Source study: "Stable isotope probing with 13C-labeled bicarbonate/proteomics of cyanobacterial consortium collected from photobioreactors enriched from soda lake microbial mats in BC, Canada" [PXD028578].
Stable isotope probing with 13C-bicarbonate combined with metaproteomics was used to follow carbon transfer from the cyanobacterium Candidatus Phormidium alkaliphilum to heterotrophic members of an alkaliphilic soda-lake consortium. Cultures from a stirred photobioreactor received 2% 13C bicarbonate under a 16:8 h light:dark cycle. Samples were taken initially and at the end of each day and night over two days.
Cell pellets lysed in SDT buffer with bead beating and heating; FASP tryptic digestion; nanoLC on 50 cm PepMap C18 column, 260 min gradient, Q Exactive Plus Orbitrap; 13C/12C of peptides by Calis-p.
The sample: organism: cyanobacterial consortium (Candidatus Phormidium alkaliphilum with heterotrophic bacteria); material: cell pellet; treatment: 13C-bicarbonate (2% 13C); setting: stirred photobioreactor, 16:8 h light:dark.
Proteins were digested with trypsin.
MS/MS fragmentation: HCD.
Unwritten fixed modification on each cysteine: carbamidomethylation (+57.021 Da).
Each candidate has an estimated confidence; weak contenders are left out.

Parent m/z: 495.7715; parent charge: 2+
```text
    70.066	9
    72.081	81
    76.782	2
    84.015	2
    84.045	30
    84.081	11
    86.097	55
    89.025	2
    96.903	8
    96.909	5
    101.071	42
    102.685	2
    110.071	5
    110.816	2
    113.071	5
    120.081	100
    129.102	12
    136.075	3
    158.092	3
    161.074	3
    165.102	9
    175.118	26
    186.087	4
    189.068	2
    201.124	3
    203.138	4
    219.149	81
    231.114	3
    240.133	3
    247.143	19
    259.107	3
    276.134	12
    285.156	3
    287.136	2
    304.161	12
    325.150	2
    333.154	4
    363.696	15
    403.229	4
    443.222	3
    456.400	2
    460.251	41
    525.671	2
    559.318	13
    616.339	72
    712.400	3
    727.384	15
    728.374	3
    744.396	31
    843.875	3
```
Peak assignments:
y1	175.118
y2	304.161
y3	403.229
y4	460.251
y5	559.318
y6	616.339
y7	744.396
b2	247.143
y1-NH3	158.092
y2-NH3	287.136
y4-NH3	443.222
y7-H2O(2+)	363.696
a2	219.149
internal QG	186.087
internal FQ	276.134
internal QGV	285.156
internal FQG	333.154
imm V	72.081
imm E-H2O	84.045
imm Q	101.071
imm F	120.081
Peptide: VFQGVGVER (confidence 0.99)
Modified residues: none
Formula: C44H71N13O13
Monoisotopic mass: 989.5294 Da
Error: -1.0 ppm
Intensity explained: 77%
Backbone bonds with an ion: 7 of 8